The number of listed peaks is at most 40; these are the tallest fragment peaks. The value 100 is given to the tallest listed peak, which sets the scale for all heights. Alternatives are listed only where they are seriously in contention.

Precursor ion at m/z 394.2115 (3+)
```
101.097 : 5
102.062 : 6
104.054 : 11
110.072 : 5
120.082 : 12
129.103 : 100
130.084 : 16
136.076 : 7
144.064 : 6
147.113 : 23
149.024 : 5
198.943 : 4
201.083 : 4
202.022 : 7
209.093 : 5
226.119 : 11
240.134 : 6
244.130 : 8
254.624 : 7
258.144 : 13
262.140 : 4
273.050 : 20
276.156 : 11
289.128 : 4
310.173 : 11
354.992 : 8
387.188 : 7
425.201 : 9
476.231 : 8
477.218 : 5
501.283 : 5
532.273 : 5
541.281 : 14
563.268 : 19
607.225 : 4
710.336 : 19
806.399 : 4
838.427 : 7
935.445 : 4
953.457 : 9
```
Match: VKDKFSAEEK 0.99
PTMs: none
Formula: C52H85N13O18
Calculated mass: 1179.6136 Da
Error: -0.7 ppm
Bonds covered: 8 of 9
Source protein: Chromosome undetermined scaffold_33, whole genome shotgun sequence (Hsp70Pt01, Q3SD87)
Order not fixed by the main ion series: A7-E8
Assignments:
```
101.097 : 5 [unknown]
102.062 : 6 [unknown]
104.054 : 11 [unknown]
110.072 : 5 [unknown]
120.082 : 12 [immonium F]
129.103 : 100 [y1-H2O]
130.084 : 16 [y1-NH3]
136.076 : 7 [unknown]
144.064 : 6 [unknown]
147.113 : 23 [y1]
149.024 : 5 [unknown]
198.943 : 4 [unknown]
201.083 : 4 [unknown]
202.022 : 7 [unknown]
209.093 : 5 [unknown]
226.119 : 11 [unknown]
240.134 : 6 [unknown]
244.130 : 8 [unknown]
254.624 : 7 [unknown]
258.144 : 13 [y2-H2O]
262.140 : 4 [unknown]
273.050 : 20 [unknown]
276.156 : 11 [y2]
289.128 : 4 [unknown]
310.173 : 11 [unknown]
354.992 : 8 [unknown]
387.188 : 7 [y3-H2O]
425.201 : 9 [unknown]
476.231 : 8 [y4]
477.218 : 5 [unknown]
501.283 : 5 [unknown]
532.273 : 5 [y9-H2O 2+]
541.281 : 14 [y9 2+]
563.268 : 19 [y5]
607.225 : 4 [unknown]
710.336 : 19 [y6]
806.399 : 4 [unknown]
838.427 : 7 [y7]
935.445 : 4 [y8-H2O]
953.457 : 9 [y8]
```

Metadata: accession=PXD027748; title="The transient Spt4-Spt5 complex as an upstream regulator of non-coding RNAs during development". In terms of species, the sample is from Paramecium tetraurelia. The study examines the role of the Spt4-Spt5 elongation complex in germline non-coding transcription during meiosis in Paramecium tetraurelia. Cells expressing 3xFLAG-tagged Spt4mB or Spt5m, and control cells, were harvested at the start of the sexual cycle, and anti-FLAG pull-downs were analysed by mass spectrometry to identify interacting proteins. Sample details: material: whole-cell extract; time: beginning of sexual cycle (meiosis); medium: WGP medium, then starved; extract: anti-FLAG immunoprecipitate. The protease used was trypsin. Recorded on Q Exactive.